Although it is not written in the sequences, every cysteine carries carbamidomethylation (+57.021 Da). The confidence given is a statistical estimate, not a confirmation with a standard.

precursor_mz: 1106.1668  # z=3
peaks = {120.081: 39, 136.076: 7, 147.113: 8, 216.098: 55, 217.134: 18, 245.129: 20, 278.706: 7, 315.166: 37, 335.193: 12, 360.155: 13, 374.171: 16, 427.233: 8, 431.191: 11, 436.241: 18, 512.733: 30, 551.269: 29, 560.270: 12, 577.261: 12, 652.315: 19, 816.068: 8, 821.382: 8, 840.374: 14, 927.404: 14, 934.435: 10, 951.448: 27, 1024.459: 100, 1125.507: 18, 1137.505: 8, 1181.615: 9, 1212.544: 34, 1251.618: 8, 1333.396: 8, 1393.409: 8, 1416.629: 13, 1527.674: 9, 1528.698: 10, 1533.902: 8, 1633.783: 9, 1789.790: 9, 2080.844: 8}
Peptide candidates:
- TNVFDPFSLDLYDPFEGFSTPSGMTN[+0.9840]TTSK	99%
Modified residues: deamidation on N26
Theoretical neutral mass: 3315.4806 Da
Precursor error: -0.6 ppm
Bond coverage: 16 of 29
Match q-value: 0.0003
From protein: (rape) hypothetical protein (DARMORV10_C03P70550.1, A0A816IQ34)
Protein's organism: Brassica napus
Order taken from the database: T1-N2, F4-D5, P6-F7, S8-D13, P14-E16, G17-F18, G23-M24, T28-S29
Peak labels:
y(10)+	1024.459
b(2)+	216.098
immonium F	120.081
b(3)+	315.166
y(12)+	1212.544
y(10)++	512.733
y(5)+	551.269
internal-PF	245.129
y(6)+	652.315
internal-PF-CO	217.134
y(4)+	436.241
y(11)+	1125.507
internal-PFE	374.171
y(9)+	927.404
y(8)+	840.374
internal-FDP	360.155
y(14)+	1416.629
internal-PFSLD	560.270
y(3)+	335.193
b(5)+	577.261
internal-PFEG	431.191
y(17)+	1789.790
y(1)+	147.113
b(7)+	821.382
immonium Y	136.076

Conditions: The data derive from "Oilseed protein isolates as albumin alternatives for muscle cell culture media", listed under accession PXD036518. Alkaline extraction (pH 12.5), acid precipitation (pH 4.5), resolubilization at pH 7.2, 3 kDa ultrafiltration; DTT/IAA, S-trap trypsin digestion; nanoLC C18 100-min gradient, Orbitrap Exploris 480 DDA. Conditions of this sample: organism: Brassica napus; material: rapeseed protein isolate; extract: alkaline extraction, acid precipitation, soluble at pH 7.2, ultrafiltration 3 kDa. Proteolysis: trypsin. Mass spectrometer: Orbitrap Exploris 480. Fragmentation method: HCD.